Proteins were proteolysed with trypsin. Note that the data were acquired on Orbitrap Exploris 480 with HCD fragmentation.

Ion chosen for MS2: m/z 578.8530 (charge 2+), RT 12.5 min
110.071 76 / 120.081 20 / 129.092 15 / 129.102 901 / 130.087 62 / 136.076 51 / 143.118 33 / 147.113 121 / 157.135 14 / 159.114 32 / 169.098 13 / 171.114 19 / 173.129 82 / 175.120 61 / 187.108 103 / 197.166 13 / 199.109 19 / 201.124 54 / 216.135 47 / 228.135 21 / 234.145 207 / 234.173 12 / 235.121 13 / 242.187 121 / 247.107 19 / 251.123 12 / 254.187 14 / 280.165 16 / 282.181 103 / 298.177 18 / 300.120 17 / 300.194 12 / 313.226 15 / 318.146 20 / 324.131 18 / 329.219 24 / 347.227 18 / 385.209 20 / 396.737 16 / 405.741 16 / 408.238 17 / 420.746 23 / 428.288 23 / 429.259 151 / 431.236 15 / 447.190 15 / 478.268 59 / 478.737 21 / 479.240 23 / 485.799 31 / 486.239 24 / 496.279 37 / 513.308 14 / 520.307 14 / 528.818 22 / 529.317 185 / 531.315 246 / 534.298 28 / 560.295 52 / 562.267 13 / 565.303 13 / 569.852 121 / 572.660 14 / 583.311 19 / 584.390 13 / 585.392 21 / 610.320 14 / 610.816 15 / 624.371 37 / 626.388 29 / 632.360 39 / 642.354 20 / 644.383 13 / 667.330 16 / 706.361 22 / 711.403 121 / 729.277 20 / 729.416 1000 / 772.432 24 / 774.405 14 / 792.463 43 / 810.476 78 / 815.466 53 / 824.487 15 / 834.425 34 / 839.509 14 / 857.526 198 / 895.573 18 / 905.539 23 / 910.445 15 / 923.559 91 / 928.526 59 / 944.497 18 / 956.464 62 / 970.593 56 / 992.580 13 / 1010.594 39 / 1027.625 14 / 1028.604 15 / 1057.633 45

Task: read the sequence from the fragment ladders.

In neutral form, the 2+ precursor at m/z 578.8530 has a mass of 1155.691 Da.

The y ladder begins at 19.018 (water plus a proton) and is read from the C-terminus:
y1 147.113: +128.095 = K
y2 234.145: +87.032 = S
y3 347.227: +113.082 = L/I
y5 531.315: +184.088 = possibly P + S
y6 632.360: +101.045 = T
y7 729.416: +97.056 = P
y9 970.593: +241.177 = possibly K + L/I
y10 1057.633: +87.040 = S
Beyond the last y ion, up to the whole peptide (MH+): 99.07 = V

The b series goes from the N-terminus, and its starting value is a proton (1.007):
b2 187.108: +186.101 = possibly S + V
b3 300.194: +113.086 = L/I
b4 428.288: +128.094 = K
b6 626.388: +198.100 = possibly P + T
b8 810.476: +184.088 = possibly P + S
b9 923.559: +113.083 = L/I
b10 1010.594: +87.035 = S
MH+ minus water minus the last b ion: 128.09 = K

The steps fix VSLKPT<gap 184.088>LSK, where a mass stands for residues that they leave open. Each L may be isoleucine.

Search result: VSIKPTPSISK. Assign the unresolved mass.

184.088: PS, 184.085 by calculation
The peptide's calculated mass is 1155.686 Da.

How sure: firm
What each peak is: 129.10 -> y1-18; 130.09 -> y1-17; 147.11 -> y1; 159.11 -> a2; 169.10 -> b2-18; 171.11 -> int(PT-28); 173.13 -> int(SI-28); 187.11 -> b2; 199.11 -> int(PT); 201.12 -> int(SI); 216.14 -> y2-18; 234.15 -> y2; 242.19 -> int(IK); 280.17 -> int(PSI-18); 282.18 -> b3-18; 298.18 -> int(PSI); 300.19 -> b3; 329.22 -> y3-18; 347.23 -> y3; 385.21 -> int(PSIS); 396.74 -> b8-18(2+); 405.74 -> b8(2+); 420.75 -> y8-17(2+); 428.29 -> b4; 429.26 -> y8(2+); 485.80 -> y9(2+); 496.28 -> int(PTPSI); 513.31 -> y5-18; 520.31 -> y10-18(2+); 529.32 -> y10(2+); 531.32 -> y5; 569.85 -> precursor-18(2+); 583.31 -> int(PTPSIS); 626.39 -> b6; 632.36 -> y6; 711.40 -> y7-18; 729.42 -> y7; 792.46 -> b8-18; 810.48 -> b8; 839.51 -> y8-18; 905.54 -> b9-18; 923.56 -> b9; 970.59 -> y9; 992.58 -> b10-18; 1010.59 -> b10; 1057.63 -> y10